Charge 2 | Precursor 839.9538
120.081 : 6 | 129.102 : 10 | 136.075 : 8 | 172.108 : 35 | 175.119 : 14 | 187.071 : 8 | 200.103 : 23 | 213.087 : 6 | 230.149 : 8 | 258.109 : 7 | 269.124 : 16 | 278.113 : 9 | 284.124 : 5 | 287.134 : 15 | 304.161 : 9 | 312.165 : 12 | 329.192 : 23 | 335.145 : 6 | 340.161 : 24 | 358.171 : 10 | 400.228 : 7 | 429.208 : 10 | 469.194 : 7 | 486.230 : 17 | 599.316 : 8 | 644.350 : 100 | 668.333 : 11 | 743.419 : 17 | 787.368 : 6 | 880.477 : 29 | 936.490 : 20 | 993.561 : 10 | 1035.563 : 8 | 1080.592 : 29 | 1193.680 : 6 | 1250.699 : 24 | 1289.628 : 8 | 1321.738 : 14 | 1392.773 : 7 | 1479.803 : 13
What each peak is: 175.119 y1, 329.192 y3, 400.228 y4, 644.350 y6, 743.419 y7, 880.477 y8, 993.561 y9, 1080.592 y10, 1193.680 y11, 1250.699 y12, 1321.738 y13, 1392.773 y14, 1479.803 y15, 200.103 b2, 287.134 b3, 358.171 b4, 429.208 b5, 486.230 b6, 599.316 b7, 936.490 b10, 1035.563 b11, 312.165 y3-17, 269.124 b3-18, 340.161 b4-18, 668.333 b8-18, 172.108 a2, 120.081 imm(F)
Candidate peptides:
* [+57.0215]-AASAAGLSIHVPFAPGR, 70%
* another sequence or form, 30%
Observed mass: 1677.893 Da

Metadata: The sample is from Escherichia coli. Digestion of the proteins employed trypsin. Note that the data were acquired on Q Exactive with HCD fragmentation.